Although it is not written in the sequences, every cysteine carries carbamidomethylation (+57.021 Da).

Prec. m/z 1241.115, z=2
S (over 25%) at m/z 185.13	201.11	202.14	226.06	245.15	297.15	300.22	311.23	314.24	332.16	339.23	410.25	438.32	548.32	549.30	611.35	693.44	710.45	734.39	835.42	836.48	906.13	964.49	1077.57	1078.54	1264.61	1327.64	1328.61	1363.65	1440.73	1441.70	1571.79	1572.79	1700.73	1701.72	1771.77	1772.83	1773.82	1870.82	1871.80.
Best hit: SNAPQIVAEMLSYLETADYSIR(+10.01) (99%)
PTMs: a heavy SILAC label on R22; Theoretical neutral mass: 2480.2133 Da; Intensity explained: 65%; Backbone bonds with an ion: 13 of 21; From protein: AP-2 complex subunit alpha-2 (AP2A2, O94973); Position in protein: 399-420; Organism: Homo sapiens; Observed mass: 2480.215 Da; Residues the ladder does not order: S1-N2, A3-I6, S12-Y13, A17-D18, Y19-I21
Peak assignments: 185.13 [y1], 548.32 [y4], 734.39 [y6], 835.42 [y7], 964.49 [y8], 1077.57 [y9], 1327.64 [y11], 1440.73 [y12], 1571.79 [y13], 1700.73 [y14], 1771.77 [y15], 1870.82 [y16], 202.14 [b2], 611.35 [b6], 710.45 [b7], 693.44 [b7-NH3], 245.15 [a3], 549.30 [y4 13C], 836.48 [y7 13C], 1078.54 [y9 13C], 1328.61 [y11 13C], 1441.70 [y12 13C], 1572.79 [y13 13C], 1772.83 [y15 13C]

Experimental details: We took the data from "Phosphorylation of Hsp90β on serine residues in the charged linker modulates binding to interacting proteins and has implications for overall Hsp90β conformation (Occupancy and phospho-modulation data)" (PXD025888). Taxonomy: Homo sapiens. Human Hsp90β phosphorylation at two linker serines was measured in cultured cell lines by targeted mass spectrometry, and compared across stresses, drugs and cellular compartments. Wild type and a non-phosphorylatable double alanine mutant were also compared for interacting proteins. MS used: Orbitrap Fusion. Fragment m/z values are accurate only to about 0.5.